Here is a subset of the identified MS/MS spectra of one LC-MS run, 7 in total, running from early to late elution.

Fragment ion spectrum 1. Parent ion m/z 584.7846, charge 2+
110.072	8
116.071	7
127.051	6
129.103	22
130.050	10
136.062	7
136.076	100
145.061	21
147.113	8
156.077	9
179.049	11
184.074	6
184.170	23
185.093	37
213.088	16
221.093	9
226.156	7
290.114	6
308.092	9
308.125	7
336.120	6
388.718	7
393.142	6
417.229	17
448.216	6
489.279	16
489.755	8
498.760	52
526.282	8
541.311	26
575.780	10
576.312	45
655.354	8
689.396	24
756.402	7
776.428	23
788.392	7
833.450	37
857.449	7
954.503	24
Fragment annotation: y1 +K 147.113 | y4 +GRE 489.279 | y5 +S 576.312 | y6 +L 689.396 | y7 +S 776.428 | y7 2+ 388.718 | y8 +G 833.450 | y8 2+ 417.229 | y9 2+ +Y 498.760 | b3 +GDY 336.120 | b4 +G 393.142 | y1-H2O 129.103 | y9-H2O 2+ 489.755 | a2 145.061 | a3 308.125 | precursor-H2O 2+ 575.780 | internal YG 221.093 | imm(Y) 136.076
Putative IDs: {"GDYGSLSGREK": "99%"}
Mass error: +2.3 ppm | Bond coverage: 7 of 10 | Species: Mus musculus | Residues the ladder does not order: G1-D2, G8-E10

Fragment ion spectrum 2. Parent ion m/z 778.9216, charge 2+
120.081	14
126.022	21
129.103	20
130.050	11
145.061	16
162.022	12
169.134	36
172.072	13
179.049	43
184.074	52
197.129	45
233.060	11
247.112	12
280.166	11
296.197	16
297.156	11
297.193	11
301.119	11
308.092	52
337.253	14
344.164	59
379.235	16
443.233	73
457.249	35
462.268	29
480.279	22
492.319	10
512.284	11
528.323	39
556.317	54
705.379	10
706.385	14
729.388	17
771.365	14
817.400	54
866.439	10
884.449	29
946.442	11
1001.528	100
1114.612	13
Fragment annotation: y7 705.379 | y10 +PAQ 1001.528 | y11 +I 1114.612 | y14 2+ +PVM(ox) 729.388 | b2 +VP 197.129 | b3 +V 296.197 | b4 +M(ox) 443.233 | b5 +I 556.317 | b4-CH4SO 379.235 | b5-CH4SO 492.319 | a2 169.134 | a5 528.323 | internal PAQ 297.156 | internal PVM(ox) 344.164 | internal PVM(ox)I 457.249 | internal PAQSK 512.284
Putative IDs: {"VPVM(ox)IPAQSKDGSIV": "90%"}
Mass error: +0.4 ppm | Bond coverage: 6 of 14 | Species: Mus musculus | Residues the ladder does not order: P6-Q8, S9-V15

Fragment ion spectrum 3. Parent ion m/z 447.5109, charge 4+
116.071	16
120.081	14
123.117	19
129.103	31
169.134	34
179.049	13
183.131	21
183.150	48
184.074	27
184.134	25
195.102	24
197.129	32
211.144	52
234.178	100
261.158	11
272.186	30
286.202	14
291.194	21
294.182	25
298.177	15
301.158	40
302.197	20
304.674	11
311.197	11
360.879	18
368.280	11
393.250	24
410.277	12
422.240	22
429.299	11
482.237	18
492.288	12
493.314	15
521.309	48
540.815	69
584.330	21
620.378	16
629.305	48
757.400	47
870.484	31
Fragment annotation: y4 482.237 | y5 +F 629.305 | y6 +K 757.400 | y7 +I 870.484 | y8 2+ +L 492.288 | y9 2+ +P 540.815 | y9 3+ 360.879 | y10 2+ +S 584.330 | b2 +VP 197.129 | b3 +P 294.182 | b4 +V 393.250 | b5 +Q 521.309 | b6 +V 620.378 | a2 169.134 | a5 493.314 | internal PL-CO 183.150 | internal PL 211.144 | internal SPL 298.177 | internal PPVQ 422.240 | imm(F) 120.081
Putative IDs: {"VPPVQVSPLIKFGRYS": "98%"}
Mass error: +0.2 ppm | Bond coverage: 11 of 15 | Species: Mus musculus | Residues the ladder does not order: V1-P2, G13-S16

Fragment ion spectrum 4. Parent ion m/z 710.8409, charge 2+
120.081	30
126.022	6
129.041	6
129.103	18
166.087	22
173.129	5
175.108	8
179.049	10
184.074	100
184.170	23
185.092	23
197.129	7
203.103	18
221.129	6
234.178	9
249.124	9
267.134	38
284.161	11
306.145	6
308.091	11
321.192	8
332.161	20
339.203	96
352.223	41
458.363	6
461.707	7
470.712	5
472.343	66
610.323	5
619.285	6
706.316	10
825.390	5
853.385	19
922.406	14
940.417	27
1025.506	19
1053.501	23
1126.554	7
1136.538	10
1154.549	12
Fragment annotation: y1 +F 166.087 | y2 +T 267.134 | b5 619.285 | b6 +S 706.316 | b7 +F 853.385 | b8 +S 940.417 | b8 2+ 470.712 | b9 +L 1053.501 | b10 +T 1154.549 | y2-H2O 249.124 | b8-H2O 922.406 | b8-H2O 2+ 461.707 | b10-H2O 1136.538 | a7 825.390 | a9 1025.506 | a10 1126.554 | imm(F) 120.081
Putative IDs: {"(ac)-AERGYSFSLTTF": "99%"}
Mass error: +0.1 ppm | Bond coverage: 7 of 11 | Species: Mus musculus | Residues the ladder does not order: A1-Y5

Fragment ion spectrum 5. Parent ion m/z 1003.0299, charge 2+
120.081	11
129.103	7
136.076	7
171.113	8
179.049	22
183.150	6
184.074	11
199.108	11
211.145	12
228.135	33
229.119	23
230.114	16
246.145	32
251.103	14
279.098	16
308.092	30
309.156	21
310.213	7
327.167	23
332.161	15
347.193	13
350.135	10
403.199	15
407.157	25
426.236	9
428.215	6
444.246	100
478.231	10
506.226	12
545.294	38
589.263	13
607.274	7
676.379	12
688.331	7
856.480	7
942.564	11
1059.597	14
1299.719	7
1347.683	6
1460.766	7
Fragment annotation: y2 +QV 246.145 | y3 +T 347.193 | y4 +P 444.246 | y5 +T 545.294 | y9 942.564 | y12 +DEL 1299.719 | b2 +DY 279.098 | b3 +A 350.135 | b4 +G 407.157 | b5 +V 506.226 | b6 +T 607.274 | b13 1347.683 | b14 +L 1460.766 | y2-H2O 228.135 | y2-NH3 229.119 | y4-H2O 426.236 | b6-H2O 589.263 | b7-H2O 688.331 | a2 251.103 | a5 478.231 | internal LG 171.113 | internal TP 199.108 | internal TQ 230.114 | internal PTQ-H2O 309.156 | internal PTQ 327.167 | internal TPTQ 428.215 | imm(Y) 136.076
Putative IDs: {"DYAGVTVDELGKVLTPTQV": "99%"}
Mass error: +1.8 ppm | Bond coverage: 12 of 18 | Species: Mus musculus | Residues the ladder does not order: D1-Y2, D8-L10, G11-V13, Q18-V19

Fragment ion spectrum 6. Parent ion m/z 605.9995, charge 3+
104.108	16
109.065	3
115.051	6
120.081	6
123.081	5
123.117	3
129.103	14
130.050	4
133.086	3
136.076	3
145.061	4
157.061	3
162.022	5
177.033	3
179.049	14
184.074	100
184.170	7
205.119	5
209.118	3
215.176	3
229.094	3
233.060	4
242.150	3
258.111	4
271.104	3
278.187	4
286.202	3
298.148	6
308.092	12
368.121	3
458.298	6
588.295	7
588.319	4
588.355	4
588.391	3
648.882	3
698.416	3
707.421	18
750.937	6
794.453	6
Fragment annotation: y2 +SV 205.119 | y8 2+ 458.298 | y13 2+ 707.421 | y14 2+ +S 750.937 | y15 2+ +S 794.453 | b2 +GG 115.051 | b3 +N 229.094 | y13-H2O 2+ 698.416
Putative IDs: {"GGNSSPSAKDIKKILDSV": "90%"}
Mass error: +1.6 ppm | Bond coverage: 6 of 17 | Species: Mus musculus | Residues the ladder does not order: P6-D10, I11-D16, S17-V18

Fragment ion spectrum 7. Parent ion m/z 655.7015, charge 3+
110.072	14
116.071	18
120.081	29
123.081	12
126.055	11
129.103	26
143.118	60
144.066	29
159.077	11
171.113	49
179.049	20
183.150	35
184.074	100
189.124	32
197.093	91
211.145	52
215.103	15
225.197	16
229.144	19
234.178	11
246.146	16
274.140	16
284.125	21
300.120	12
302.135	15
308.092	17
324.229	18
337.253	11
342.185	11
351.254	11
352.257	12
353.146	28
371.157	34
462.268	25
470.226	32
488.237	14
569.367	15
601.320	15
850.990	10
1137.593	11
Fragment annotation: y2 +LG 189.124 | y3 +G 246.146 | y6 +PLI 569.367 | b1 +(ac)-T 144.066 | b2 +A 215.103 | b3 +S 302.135 | b5 +SV 488.237 | b6 +L 601.320 | b11 1137.593 | y2-H2O 171.113 | b2-H2O 197.093 | b3-H2O 284.125 | b4-H2O 371.157 | b5-H2O 470.226 | a1 116.071 | a3 274.140 | internal PLI 324.229 | internal MPL 342.185 | imm(H) 110.072
Putative IDs: {"(ac)-TASSVLLHTGQKMPLIGLG": "99%"}
Mass error: +3.1 ppm | Bond coverage: 9 of 18 | Residues the ladder does not order: S4-V5, L7-Q11, K12-M13, P14-I16, L18-G19

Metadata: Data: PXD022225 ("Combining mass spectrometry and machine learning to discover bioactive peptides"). Organism: Mus musculus. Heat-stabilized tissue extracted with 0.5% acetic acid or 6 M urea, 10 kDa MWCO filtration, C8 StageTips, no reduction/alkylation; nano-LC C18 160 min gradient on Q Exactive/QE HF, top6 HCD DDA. Sample details: material: liver; strain: C57BL/KS; genotype: Lepr db/+; health: lean control; time: age 15 weeks. No enzymatic digestion preceded the measurement of these peptides. Frag. method: HCD.